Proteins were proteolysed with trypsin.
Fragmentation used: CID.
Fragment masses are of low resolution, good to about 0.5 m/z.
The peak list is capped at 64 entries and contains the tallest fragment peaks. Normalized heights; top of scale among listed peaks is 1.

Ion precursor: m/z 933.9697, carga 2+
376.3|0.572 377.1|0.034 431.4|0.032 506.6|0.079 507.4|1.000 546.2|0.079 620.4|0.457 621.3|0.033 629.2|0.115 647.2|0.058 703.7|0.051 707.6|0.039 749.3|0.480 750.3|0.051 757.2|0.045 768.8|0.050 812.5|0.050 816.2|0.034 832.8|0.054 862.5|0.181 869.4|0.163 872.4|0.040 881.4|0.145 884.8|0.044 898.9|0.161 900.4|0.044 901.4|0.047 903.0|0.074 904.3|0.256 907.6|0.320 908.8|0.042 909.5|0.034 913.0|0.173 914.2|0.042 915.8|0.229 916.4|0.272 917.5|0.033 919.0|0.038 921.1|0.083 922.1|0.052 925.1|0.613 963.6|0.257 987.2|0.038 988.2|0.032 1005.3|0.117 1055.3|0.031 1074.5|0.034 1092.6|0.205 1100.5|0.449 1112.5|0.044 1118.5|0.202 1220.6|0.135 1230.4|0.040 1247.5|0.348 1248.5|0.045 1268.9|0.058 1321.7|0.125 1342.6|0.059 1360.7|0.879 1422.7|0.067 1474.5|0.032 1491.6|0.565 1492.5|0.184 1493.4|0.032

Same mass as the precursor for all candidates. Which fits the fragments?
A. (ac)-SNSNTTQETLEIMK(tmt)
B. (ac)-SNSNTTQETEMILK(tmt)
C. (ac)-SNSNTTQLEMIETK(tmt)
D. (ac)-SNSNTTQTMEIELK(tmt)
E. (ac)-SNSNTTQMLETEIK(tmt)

Pick A, (ac)-SNSNTTQETLEIMK(tmt). b and y ions matched in the spectrum: 21 for A, 15 for B, 11 for C, 11 for D and 11 for E.

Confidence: 0.99
Identified fragments: 376.3 (y(1)); 507.4 (y(2)); 546.2 (b(5)); 620.4 (y(3)); 621.3 (y(3) isotope); 629.2 (b(6)-H2O); 647.2 (b(6)); 749.3 (y(4)); 750.3 (y(4) isotope); 757.2 (b(7)-H2O); 768.8 (y(11)++); 812.5 (y(12)++); 862.5 (y(5)); 869.4 (y(13)++); 904.3 (b(8)); 925.1 (precursor-H2O++); 963.6 (y(6)); 987.2 (b(9)-H2O); 1005.3 (b(9)); 1074.5 (y(7)-H2O); 1092.6 (y(7)); 1100.5 (b(10)-H2O); 1118.5 (b(10)); 1220.6 (y(8)); 1230.4 (b(11)-NH3); 1247.5 (b(11)); 1248.5 (b(11) isotope); 1321.7 (y(9)); 1342.6 (b(12)-H2O); 1360.7 (b(12)); 1422.7 (y(10)); 1474.5 (b(13)-NH3); 1491.6 (b(13)); 1492.5 (b(13) isotope)